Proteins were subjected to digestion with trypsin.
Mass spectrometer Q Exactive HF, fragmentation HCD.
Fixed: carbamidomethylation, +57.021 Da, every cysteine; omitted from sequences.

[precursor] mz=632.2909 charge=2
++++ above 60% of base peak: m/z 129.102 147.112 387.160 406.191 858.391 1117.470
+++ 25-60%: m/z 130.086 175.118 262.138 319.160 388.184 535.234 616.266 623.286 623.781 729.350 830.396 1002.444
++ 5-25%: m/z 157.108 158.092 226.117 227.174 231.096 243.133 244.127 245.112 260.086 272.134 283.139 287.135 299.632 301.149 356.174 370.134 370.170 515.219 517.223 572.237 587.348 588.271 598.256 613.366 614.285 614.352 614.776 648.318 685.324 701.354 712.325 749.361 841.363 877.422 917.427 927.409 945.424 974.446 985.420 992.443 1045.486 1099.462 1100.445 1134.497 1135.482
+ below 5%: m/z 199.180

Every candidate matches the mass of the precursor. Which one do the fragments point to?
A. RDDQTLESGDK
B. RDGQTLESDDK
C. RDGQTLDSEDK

A, RDDQTLESGDK. Matched b and y ions per candidate: 18 for A, 6 for B and 6 for C.

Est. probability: 99%
Labelled peaks: 129.102 = y_1-H2O, 130.086 = y_1-NH3, 147.112 = y_1, 243.133 = int LE, 244.127 = y_2-H2O, 245.112 = y_2-NH3, 260.086 = int SGD, 262.138 = y_2, 272.134 = b_2, 299.632 = b_5-H2O++, 301.149 = y_3-H2O, 319.160 = y_3, 356.174 = b_6-H2O++, 370.134 = b_3-NH3, 387.160 = b_3, 388.184 = y_4-H2O, 406.191 = y_4, 515.219 = b_4, 517.223 = y_5-H2O, 535.234 = y_5, 588.271 = a_5, 598.256 = b_5-H2O, 616.266 = b_5, 623.286 = precursor-H2O++, 623.781 = precursor-NH3++, 648.318 = y_6, 701.354 = a_6, 712.325 = b_6-NH3, 729.350 = b_6, 749.361 = y_7, 830.396 = a_7, 841.363 = b_7-NH3, 858.391 = b_7, 877.422 = y_8, 917.427 = a_8, 927.409 = b_8-H2O, 945.424 = b_8, 974.446 = y_9-H2O, 985.420 = b_9-NH3, 992.443 = y_9, 1002.444 = b_9, 1099.462 = b_10-H2O, 1100.445 = b_10-NH3, 1117.470 = b_10